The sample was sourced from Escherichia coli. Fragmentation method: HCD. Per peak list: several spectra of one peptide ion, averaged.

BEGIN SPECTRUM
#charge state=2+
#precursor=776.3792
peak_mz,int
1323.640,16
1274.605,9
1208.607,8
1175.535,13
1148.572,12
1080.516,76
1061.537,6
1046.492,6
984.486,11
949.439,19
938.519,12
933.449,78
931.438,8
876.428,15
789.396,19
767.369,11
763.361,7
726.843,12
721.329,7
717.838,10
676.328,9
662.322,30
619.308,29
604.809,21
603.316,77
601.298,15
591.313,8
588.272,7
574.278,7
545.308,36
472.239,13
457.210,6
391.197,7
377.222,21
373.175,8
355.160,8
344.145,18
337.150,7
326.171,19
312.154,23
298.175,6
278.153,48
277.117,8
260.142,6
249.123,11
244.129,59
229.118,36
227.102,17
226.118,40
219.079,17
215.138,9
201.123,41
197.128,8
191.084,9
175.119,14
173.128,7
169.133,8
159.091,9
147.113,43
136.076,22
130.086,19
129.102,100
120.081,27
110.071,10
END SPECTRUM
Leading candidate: VEDKFGSWPEVMK
ID confidence: 0.99
Modified residues: none
Elemental formula: C71H106N16O21S
Matched intensity: 77%
Source protein: Thiosulfate-binding protein (cysP, P16700)
Residues: 308-320
Residues whose order the peaks leave open: none
Assigned peaks: imm. F = 120.08, y(1)-H2O = 129.10, y(1)-NH3 = 130.09, y(1) = 147.11, imm. W = 159.09, a(2) = 201.12, int(PE) = 227.10, b(2) = 229.12, int(DK) = 244.13, y(2)-H2O = 260.14, y(2) = 278.15, int(PEV) = 326.17, b(3) = 344.15, b(7)-H2O^2 = 373.18, y(3) = 377.22, int(DKF) = 391.20, int(PEVM) = 457.21, b(4) = 472.24, b(10)^2 = 588.27, a(5) = 591.31, b(5)-H2O = 601.30, y(5) = 603.32, y(10)^2 = 604.81, b(5) = 619.31, y(11)^2 = 662.32, b(6) = 676.33, y(12)-H2O^2 = 717.84, y(12)^2 = 726.84, b(7) = 763.36, precursor-H2O^2 = 767.37, y(6) = 789.40, y(7) = 876.43, b(8)-H2O = 931.44, y(8) = 933.45, b(8) = 949.44, b(9) = 1046.49, y(9) = 1080.52, b(10) = 1175.54, y(10) = 1208.61, b(11) = 1274.61, y(11) = 1323.64